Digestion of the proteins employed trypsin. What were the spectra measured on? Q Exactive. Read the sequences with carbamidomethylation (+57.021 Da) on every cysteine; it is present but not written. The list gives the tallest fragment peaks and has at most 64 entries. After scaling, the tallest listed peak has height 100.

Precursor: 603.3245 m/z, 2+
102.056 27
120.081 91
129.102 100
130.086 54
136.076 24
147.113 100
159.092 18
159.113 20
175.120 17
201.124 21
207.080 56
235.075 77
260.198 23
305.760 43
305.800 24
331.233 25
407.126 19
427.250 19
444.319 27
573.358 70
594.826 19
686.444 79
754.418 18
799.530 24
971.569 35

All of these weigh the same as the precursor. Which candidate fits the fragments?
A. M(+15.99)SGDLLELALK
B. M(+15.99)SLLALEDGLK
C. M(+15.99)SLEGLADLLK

Best fit: A
How many b and y ions match? 10 for A, 4 for B and 4 for C.

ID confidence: confident, 99%
Peak assignments: y1 at 147.113, y2 at 260.198, y3 at 331.233, y4 at 444.319, y5 at 573.358, y6 at 686.444, y7 at 799.530, y9 at 971.569, b2 at 235.075, b4 at 407.126, y1-H2O at 129.102, y1-NH3 at 130.086, a2 at 207.080, immonium E at 102.056